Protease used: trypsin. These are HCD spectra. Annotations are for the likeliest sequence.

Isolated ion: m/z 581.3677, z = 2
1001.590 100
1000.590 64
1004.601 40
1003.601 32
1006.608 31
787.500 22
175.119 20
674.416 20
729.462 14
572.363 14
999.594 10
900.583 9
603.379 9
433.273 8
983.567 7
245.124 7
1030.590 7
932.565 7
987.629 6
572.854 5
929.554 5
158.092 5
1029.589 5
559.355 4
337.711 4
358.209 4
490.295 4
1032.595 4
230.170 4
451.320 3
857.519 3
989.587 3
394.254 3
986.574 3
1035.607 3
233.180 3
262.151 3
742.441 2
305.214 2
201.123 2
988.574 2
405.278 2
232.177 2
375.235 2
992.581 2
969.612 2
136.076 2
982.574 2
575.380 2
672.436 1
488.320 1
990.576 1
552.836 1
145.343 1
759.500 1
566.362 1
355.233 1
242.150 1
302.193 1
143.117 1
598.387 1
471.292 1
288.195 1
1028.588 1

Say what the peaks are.
  175.119 y1 +R
  262.151 y2 +S
  375.235 y3 +L
  488.320 y4 +L
  559.355 y5 +A
  672.436 y6 +I
  729.462 y7 +G
  433.273 b1 +(+304.21)-Q
  490.295 b2 +G
  603.379 b3 +I
  674.416 b4 +A
  787.500 b5 +L
  900.583 b6 +L
  158.092 y1-NH3
  245.124 y2-NH3
  358.209 y3-NH3
  471.292 y4-NH3
  969.612 b7-H2O
  405.278 a1
  575.380 a3
  759.500 a5
  572.363 precursor-H2O^2
  572.854 precursor-NH3^2
  242.150 int. GIA
  355.233 int. GIAL
  305.214 cleaved tag

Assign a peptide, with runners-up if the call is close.
  (+304.21)-QGIALLSR	very high, 99%

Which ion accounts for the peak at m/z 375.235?
It is y3 at m/z 375.235: the last 3 residues (LSR), charge 1+.

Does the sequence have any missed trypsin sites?
Zero missed sites.

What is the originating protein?
Sorting nexin-30 (Snx30, Q8CE50), residues 214 to 221.

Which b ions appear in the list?
b1, b2, b3, b4, b5 and b6.